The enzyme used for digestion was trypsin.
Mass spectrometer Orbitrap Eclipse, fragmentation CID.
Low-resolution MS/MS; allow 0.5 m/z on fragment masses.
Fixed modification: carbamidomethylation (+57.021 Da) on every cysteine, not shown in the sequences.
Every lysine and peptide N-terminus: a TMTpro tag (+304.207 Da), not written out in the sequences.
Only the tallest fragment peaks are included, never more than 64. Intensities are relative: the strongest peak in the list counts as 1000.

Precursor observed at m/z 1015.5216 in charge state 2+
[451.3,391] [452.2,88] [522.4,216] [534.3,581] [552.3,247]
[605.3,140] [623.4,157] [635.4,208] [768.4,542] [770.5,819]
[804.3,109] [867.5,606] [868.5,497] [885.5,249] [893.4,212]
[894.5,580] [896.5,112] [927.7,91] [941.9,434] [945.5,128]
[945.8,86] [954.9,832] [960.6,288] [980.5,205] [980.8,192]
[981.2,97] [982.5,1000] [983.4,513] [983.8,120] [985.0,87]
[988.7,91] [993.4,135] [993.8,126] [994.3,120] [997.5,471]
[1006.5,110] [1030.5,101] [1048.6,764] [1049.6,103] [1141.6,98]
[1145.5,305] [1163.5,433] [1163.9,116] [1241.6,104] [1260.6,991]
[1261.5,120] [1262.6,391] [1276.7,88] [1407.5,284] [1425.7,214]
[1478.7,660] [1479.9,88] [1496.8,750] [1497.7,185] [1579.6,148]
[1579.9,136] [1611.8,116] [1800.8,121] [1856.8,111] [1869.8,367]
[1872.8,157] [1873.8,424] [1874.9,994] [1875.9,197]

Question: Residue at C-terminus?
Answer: K (lysine).

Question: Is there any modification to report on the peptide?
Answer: No.

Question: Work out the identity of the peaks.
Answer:
982.5	b6
1260.6	b8
770.5	y4
1048.6	y6
1496.8	y10
1478.7	b10
867.5	b5
534.3	b2
768.4	b4
983.4	b6 isotope
1163.5	y7
451.3	y1
1262.6	y8
1145.5	b7
1407.5	b9
885.5	y5
552.3	y2
1425.7	y9
1497.7	y10 isotope
623.4	y3
1579.6	b11
605.3	b3
1261.5	b8 isotope
1611.8	y11
1006.5	prec-H2O++
1049.6	y6 isotope
1030.5	y6-H2O
452.2	y1 isotope

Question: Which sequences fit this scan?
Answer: NDAYVDYDFATK
Confidence: near certain

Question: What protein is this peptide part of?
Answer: Cytochrome (KY5_6931, A0A291QJP6), residues 340 to 351.

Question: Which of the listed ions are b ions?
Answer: b2, b3, b4, b5, b6, b7, b8, b9, b10 and b11.